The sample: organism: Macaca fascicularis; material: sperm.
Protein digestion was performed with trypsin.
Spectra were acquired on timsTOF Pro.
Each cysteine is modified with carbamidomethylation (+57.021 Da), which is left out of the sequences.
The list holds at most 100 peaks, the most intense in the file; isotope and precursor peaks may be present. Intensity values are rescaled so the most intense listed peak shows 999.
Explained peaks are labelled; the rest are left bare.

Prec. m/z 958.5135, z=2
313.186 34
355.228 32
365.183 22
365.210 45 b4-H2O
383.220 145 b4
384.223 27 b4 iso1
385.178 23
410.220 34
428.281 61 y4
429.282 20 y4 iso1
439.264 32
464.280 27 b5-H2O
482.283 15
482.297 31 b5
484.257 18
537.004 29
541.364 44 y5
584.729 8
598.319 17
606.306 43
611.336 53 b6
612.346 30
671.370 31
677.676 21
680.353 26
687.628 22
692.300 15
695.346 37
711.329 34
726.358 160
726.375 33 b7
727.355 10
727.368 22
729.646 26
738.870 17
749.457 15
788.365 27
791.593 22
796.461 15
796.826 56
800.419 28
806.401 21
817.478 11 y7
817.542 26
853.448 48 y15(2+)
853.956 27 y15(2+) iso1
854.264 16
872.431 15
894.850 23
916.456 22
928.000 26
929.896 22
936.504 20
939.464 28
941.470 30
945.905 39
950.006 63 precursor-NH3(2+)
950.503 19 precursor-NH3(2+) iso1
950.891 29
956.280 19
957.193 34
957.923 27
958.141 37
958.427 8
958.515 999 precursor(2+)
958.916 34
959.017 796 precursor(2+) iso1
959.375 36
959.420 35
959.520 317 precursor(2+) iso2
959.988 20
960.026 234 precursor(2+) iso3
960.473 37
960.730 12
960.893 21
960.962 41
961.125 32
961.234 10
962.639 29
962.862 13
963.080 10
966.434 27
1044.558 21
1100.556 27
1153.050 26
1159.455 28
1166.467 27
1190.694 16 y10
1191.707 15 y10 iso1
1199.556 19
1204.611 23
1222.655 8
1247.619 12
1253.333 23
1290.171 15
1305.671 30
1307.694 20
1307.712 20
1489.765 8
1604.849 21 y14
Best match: PLTAVEDPYLFELPALK, 0.99
Mods: none
Mass error: -11.4 ppm
Intensity explained: 60%
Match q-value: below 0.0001
Order taken from the database: P1-L2, P8-L10, F11-E12, P14-K17